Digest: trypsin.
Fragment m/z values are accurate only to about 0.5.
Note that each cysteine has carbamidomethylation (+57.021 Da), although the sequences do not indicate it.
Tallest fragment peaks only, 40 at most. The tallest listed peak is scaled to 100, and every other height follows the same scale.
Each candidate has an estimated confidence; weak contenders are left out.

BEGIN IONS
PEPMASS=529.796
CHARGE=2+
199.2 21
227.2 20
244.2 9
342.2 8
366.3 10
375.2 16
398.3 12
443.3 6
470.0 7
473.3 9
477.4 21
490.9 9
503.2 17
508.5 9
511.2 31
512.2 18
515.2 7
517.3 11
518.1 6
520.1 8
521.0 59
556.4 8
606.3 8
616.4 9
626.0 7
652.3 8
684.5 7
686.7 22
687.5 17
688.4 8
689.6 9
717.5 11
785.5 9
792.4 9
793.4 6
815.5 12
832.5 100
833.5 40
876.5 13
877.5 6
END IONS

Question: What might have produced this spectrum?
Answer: LLDTLQMPK (prob. 99%)

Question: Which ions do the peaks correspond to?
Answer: {"244.2": "y2 +PK", "375.2": "y3 +M", "503.2": "y4 +Q", "616.4": "y5 +L", "717.5": "y6 +T", "832.5": "y7 +D", "473.3": "y8++ +L", "227.2": "b2 +LL", "342.2": "b3 +D", "443.3": "b4 +T", "556.4": "b5 +L", "684.5": "b6 +Q", "815.5": "b7 +M", "199.2": "a2", "521.0": "p-H2O++", "833.5": "y7 iso1"}

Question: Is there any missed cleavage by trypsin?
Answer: None were missed.

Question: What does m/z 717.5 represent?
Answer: It is y6 at m/z 717.5: the last 6 residues (TLQMPK), charge 1+.

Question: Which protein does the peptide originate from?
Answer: Methanethiol oxidase (CHLRE_11g467664v5, A8JA05), residues 368 to 376.